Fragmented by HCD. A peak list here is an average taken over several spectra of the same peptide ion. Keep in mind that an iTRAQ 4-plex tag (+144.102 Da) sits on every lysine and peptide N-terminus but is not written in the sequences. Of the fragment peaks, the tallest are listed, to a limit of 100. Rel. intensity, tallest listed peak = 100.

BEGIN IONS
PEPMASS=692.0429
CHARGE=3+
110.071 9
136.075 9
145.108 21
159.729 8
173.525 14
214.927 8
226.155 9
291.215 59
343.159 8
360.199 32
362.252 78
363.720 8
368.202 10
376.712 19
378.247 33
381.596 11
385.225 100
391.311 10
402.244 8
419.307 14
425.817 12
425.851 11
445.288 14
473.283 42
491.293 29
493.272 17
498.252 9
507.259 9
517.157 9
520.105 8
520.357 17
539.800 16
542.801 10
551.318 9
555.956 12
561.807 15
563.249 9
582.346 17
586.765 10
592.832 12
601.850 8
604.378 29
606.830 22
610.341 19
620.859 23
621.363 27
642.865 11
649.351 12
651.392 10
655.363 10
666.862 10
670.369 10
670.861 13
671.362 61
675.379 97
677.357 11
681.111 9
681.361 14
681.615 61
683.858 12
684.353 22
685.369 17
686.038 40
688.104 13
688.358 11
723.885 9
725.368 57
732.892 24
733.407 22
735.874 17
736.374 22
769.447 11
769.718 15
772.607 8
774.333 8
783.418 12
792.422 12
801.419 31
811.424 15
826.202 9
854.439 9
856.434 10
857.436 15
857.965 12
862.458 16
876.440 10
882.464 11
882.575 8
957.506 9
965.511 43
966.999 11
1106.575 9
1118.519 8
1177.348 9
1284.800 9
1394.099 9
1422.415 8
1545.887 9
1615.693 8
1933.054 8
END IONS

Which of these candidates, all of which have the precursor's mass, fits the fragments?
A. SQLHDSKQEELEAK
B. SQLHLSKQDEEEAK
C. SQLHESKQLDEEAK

A, peptide SQLHDSKQEELEAK. The b and y ions that match come to 17 for A, 10 for B and 11 for C.

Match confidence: 99%
Peaks accounted for:
y9++	675.379
y2	362.252
y1	291.215
b5	725.368
b3	473.283
precursor-H2O+++	686.038
b2	360.199
y11++	801.419
y3	491.293
y4	604.378
y10++	732.892
b8++	606.830
b10++ 13C	736.374
whole tag	145.108
b4	610.341
a4	582.346
b10++	735.874
y6	862.458
a3	445.288
b11++	792.422
y12++	857.965
b11-H2O++	783.418
b7++	542.801
y9-NH3++	666.862
immonium H	110.071
y10-H2O++	723.885